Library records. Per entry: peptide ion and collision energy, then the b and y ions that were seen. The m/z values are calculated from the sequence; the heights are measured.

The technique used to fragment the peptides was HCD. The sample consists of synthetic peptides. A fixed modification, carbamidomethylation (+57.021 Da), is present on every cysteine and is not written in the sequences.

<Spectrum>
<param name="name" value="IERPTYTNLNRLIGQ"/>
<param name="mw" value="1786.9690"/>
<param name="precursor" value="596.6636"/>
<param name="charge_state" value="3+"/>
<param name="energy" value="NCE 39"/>
<mz_values>147.076 204.098 243.134 299.171 317.182 399.235 430.266 431.227 488.248 544.790 586.367 597.336 679.862 700.410 736.404 760.399 773.428 792.946 813.494 821.457 837.950 861.446 927.537 975.489 1028.585 1088.573 1202.616</mz_values>
<intensity_values>54 53 11 4 4 39 2 3 3 3 14 33 100 68 27 29 5 9 34 6 4 13 20 32 5 6 7</intensity_values>
<ann>"y1" "y2" "b2" "b5^2" "y3" "b3" "y4" "b7^2" "b8^2" "b9^2" "y5" "b5" "b11^2" "y6" "b12^2" "b6" "y13^2" "b13^2" "y7" "b14^2" "y14^2" "b7" "y8" "b8" "y9" "b9" "b10"</ann>
</Spectrum>

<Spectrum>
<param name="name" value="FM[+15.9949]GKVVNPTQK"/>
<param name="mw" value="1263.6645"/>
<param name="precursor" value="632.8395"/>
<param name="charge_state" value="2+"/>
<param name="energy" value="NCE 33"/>
<mz_values>147.113 275.171 295.111 352.133 376.219 393.229 445.234 457.277 473.272 480.228 485.788 559.305 579.296 587.315 678.364 686.383 785.452 792.407 913.547 970.568 990.508 1117.603</mz_values>
<intensity_values>40 23 34 8 11 4 8 5 89 10 16 29 22 43 20 55 61 31 16 100 8 4</intensity_values>
<ann>"y1" "y2" "b2" "b3" "y3" "y7^2" "b8^2" "y8^2" "y4" "b4" "y9^2" "y10^2" "b5" "y5" "b6" "y6" "y7" "b7" "y8" "y9" "b9" "y10"</ann>
</Spectrum>

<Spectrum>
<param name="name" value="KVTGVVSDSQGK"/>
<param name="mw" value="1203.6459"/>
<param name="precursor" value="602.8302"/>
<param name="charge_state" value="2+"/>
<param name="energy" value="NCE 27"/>
<mz_values>147.113 204.134 228.171 329.218 332.193 386.240 419.225 485.308 489.249 529.777 534.252 584.377 621.284 671.409 720.352 786.436 819.421 873.468 876.442 977.490 1001.526 1058.548 1076.558</mz_values>
<intensity_values>6 10 21 8 3 3 25 17 2 2 5 12 24 2 40 18 7 2 23 100 6 5 34</intensity_values>
<ann>"y1" "y2" "b2" "b3" "y3" "b4" "y4" "b5" "y10^2" "b11^2" "y5" "b6" "y6" "b7" "y7" "b8" "y8" "b9" "y9" "y10" "b10" "b11" "y11"</ann>
</Spectrum>

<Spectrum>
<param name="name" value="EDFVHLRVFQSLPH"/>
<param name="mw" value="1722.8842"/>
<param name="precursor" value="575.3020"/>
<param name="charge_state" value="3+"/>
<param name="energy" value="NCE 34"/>
<mz_values>156.077 245.077 253.130 366.214 392.145 449.233 453.246 492.275 498.767 548.817 572.301 581.304 617.346 636.330 666.880 679.846 728.373 740.415 797.928 983.542 1096.626</mz_values>
<intensity_values>61 29 100 3 12 4 3 6 2 14 3 2 23 6 6 8 2 2 2 1 2</intensity_values>
<ann>"y1" "b2" "y2" "y3" "b3" "b7^2" "y4" "y8^2" "b8^2" "y9^2" "b9^2" "y5" "y10^2" "b10^2" "y11^2" "b11^2" "y6" "y12^2" "y13^2" "y8" "y9"</ann>
</Spectrum>

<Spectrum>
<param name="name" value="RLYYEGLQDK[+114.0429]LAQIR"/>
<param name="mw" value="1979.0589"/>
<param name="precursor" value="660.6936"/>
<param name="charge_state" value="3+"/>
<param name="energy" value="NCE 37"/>
<mz_values>175.119 217.132 270.192 288.203 363.184 416.262 433.256 487.299 596.319 600.383 725.362 782.383 842.521 895.467 912.486 957.548 1023.526 1085.606 1138.553</mz_values>
<intensity_values>39 3 4 14 6 23 13 92 31 77 30 100 32 36 8 46 15 16 34</intensity_values>
<ann>"y1" "b3^2" "b2" "y2" "b5^2" "y3" "b3" "y4" "b4" "y5" "b5" "b6" "y6" "b7" "y14^2" "y7" "b8" "y8" "b9"</ann>
</Spectrum>

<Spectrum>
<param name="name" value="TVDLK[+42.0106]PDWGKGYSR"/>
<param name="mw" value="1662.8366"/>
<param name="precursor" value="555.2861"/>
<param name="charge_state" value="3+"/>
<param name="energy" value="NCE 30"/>
<mz_values>175.119 201.123 316.150 427.219 482.236 484.733 533.259 610.331 618.312 667.352 674.854 732.367 781.902 853.432 968.458 1065.511 1235.617</mz_values>
<intensity_values>1 27 11 9 6 3 67 1 44 9 15 100 3 12 4 73 3</intensity_values>
<ann>"y1" "b2" "b3" "y7^2" "y4" "y8^2" "y9^2" "y5" "y10^2" "y6" "y11^2" "y12^2" "y13^2" "y7" "y8" "y9" "y10"</ann>
</Spectrum>

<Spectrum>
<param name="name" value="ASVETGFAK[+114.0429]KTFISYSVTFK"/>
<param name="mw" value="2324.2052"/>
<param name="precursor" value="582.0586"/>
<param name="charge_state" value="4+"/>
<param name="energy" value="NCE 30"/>
<mz_values>147.113 159.076 247.652 258.145 294.181 372.700 387.187 395.229 416.216 461.242 494.297 581.329 594.326 613.333 647.016 660.864 690.030 723.053 744.393 781.932 817.451 831.425 890.985 919.496 944.509 970.020 1034.541 1091.577 1192.625 1320.720</mz_values>
<intensity_values>18 46 4 6 20 9 10 29 7 4 15 80 4 5 16 11 6 5 42 17 27 100 15 42 27 52 30 13 7 4</intensity_values>
<ann>"y1" "b2" "y4^2" "b3" "y2" "y6^2" "b4" "y3" "y7^2" "b12^3" "y4" "y5" "y14^3" "y15^3" "y16^3" "y11^2" "y17^3" "y18^3" "y6" "y12^2" "y13^2" "y7" "y14^2" "y15^2" "y8" "y16^2" "y17^2" "y9" "y10" "y11"</ann>
</Spectrum>

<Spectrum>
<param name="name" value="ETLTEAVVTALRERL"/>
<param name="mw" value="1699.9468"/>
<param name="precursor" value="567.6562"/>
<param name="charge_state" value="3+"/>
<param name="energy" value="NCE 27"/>
<mz_values>231.098 344.182 429.761 445.229 479.296 528.830 564.348 628.870 679.394 735.936 786.459</mz_values>
<intensity_values>13 2 4 1 16 26 80 83 100 42 4</intensity_values>
<ann>"b2" "b3" "y7^2" "b4" "y8^2" "y9^2" "y10^2" "y11^2" "y12^2" "y13^2" "y14^2"</ann>
</Spectrum>

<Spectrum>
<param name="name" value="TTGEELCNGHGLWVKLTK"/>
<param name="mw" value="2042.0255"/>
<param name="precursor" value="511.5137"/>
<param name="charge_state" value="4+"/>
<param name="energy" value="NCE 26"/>
<mz_values>147.113 203.103 245.173 248.160 361.245 387.747 389.167 418.244 471.587 472.800 489.340 509.282 518.209 541.329 552.296 569.840 588.408 595.310 614.317 626.862 648.000 706.877 763.419 774.487 827.940 892.462 920.972 944.593</mz_values>
<intensity_values>12 78 1 6 9 2 6 2 13 5 9 16 2 4 22 10 6 14 99 36 27 92 87 9 100 9 5 6</intensity_values>
<ann>"y1" "b2" "y4^2" "y2" "y3" "y6^2" "b4" "y11^3" "y12^3" "y8^2" "y4" "y13^3" "b5" "y9^2" "y14^3" "y10^2" "y5" "y15^3" "y16^3" "y11^2" "y17^3" "y12^2" "y13^2" "y6" "y14^2" "y15^2" "y16^2" "y8"</ann>
</Spectrum>

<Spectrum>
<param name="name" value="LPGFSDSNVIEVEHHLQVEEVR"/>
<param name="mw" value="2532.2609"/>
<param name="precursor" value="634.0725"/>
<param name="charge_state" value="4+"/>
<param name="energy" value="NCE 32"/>
<mz_values>175.119 211.144 268.166 274.187 403.230 415.234 458.909 501.923 502.266 505.275 532.273 539.618 573.804 617.293 631.341 638.326 687.860 704.325 707.019 752.381 756.041 759.400 807.400 808.923 818.368 831.400 858.457 872.484 915.479 917.436 958.995 1009.543 1016.508 1030.520 1060.024 1146.601 1162.069 1275.644</mz_values>
<intensity_values>10 8 4 21 4 3 2 3 4 10 10 6 28 9 13 14 36 8 2 100 2 20 7 79 38 2 11 25 3 29 4 23 2 2 5 4 1 3</intensity_values>
<ann>"y1" "b2" "b3" "y2" "y3" "b4" "y11^3" "y12^3" "b5" "y8^2" "y4" "y13^3" "y9^2" "b6" "y5" "y10^2" "y11^2" "b7" "y18^3" "y12^2" "y19^3" "y6" "y21^3" "y13^2" "b8" "b15^2" "y14^2" "y7" "y15^2" "b9" "y16^2" "y8" "y17^2" "b10" "y18^2" "y9" "y20^2" "y10"</ann>
</Spectrum>

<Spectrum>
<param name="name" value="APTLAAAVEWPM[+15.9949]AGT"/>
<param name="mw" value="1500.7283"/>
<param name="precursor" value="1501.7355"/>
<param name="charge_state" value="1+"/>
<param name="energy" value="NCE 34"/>
<mz_values>169.097 270.145 383.229 395.159 454.266 492.212 525.303 596.340 678.292 695.409 824.451 1010.531 1107.583</mz_values>
<intensity_values>6 19 60 8 67 89 100 67 22 29 25 8 3</intensity_values>
<ann>"b2" "b3" "b4" "y4" "b5" "y5" "b6" "b7" "y6" "b8" "b9" "b10" "b11"</ann>
</Spectrum>

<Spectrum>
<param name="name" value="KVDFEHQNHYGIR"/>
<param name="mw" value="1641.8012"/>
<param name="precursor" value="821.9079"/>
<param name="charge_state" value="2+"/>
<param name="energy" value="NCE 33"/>
<mz_values>175.119 343.198 345.224 508.288 512.757 645.347 650.813 708.326 756.367 757.860 759.390 887.448 1024.507 1300.618 1415.645 1468.697</mz_values>
<intensity_values>89 44 33 33 33 33 44 100 33 33 67 89 100 44 33 22</intensity_values>
<ann>"y1" "b3" "y3" "y4" "y8^2" "y5" "y10^2" "y11^2" "b6" "y12^2" "y6" "y7" "y8" "y10" "y11" "b12"</ann>
</Spectrum>